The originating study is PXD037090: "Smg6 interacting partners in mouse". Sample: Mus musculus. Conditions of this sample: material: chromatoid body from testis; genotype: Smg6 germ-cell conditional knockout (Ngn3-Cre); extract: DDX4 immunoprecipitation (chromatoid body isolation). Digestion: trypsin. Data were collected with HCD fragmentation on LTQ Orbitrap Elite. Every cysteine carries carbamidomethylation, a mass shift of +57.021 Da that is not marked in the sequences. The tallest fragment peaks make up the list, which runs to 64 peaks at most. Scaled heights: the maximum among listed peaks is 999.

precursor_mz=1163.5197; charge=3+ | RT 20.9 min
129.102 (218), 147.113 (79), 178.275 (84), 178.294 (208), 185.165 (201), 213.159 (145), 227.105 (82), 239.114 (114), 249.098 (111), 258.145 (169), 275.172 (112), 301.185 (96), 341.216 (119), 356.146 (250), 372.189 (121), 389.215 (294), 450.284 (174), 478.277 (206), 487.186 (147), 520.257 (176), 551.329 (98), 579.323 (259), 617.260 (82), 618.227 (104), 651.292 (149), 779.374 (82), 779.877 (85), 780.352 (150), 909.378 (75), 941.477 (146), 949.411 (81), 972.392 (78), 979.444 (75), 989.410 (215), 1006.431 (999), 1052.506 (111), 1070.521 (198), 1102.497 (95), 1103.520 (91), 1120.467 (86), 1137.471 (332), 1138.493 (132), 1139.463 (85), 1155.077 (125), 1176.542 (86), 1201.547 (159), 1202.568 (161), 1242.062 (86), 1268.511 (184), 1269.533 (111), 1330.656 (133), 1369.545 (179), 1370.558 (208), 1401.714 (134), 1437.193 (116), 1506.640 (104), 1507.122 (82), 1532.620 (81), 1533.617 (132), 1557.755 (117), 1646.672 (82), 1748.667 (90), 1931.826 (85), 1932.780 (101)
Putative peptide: IVQHTSFQEMKNNPSTNYTMMPEEMMNQK
P(correct): 99%
Alternatives: none
Molecular formula: C146H230N40O49S5 | Cleavages seen: 21 of 28 | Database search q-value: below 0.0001 | Protein's organism: Mus musculus | Precursor neutral mass: 3487.537 Da | Residues whose order the peaks leave open: I1-V2, S6-Q8, K11-N13, P14-T16
Matched peaks: [(147.113, "y1 +K"), (275.172, "y2 +Q"), (389.215, "y3 +N"), (520.257, "y4 +M"), (651.292, "y5 +M"), (780.352, "y6 +E"), (909.378, "y7 +E"), (1006.431, "y8 +P"), (1137.471, "y9 +M"), (1268.511, "y10 +M"), (1369.545, "y11 +T"), (1532.620, "y12 +Y"), (1646.672, "y13 +N"), (1931.826, "y16 +PST"), (213.159, "b2 +IV"), (341.216, "b3 +Q"), (478.277, "b4 +H"), (579.323, "b5 +T"), (941.477, "b8 +SFQ"), (1070.521, "b9 +E"), (1201.547, "b10 +M"), (1557.755, "b13 +KNN"), (779.374, "b13(2+)"), (1176.542, "b20(2+)"), (1242.062, "b21(2+) +M"), (129.102, "y1-H2O"), (258.145, "y2-NH3"), (372.189, "y3-NH3"), (989.410, "y8-NH3"), (1120.467, "y9-NH3"), (1052.506, "b9-H2O"), (1102.497, "b19-NH3(2+)"), (185.165, "a2"), (450.284, "a4"), (551.329, "a5"), (239.114, "HT internal"), (356.146, "PEE internal"), (487.186, "MPEE internal"), (618.227, "PEEMM internal"), (779.877, "b13(2+) isotope"), (1370.558, "y11 isotope"), (1533.617, "y12 isotope")]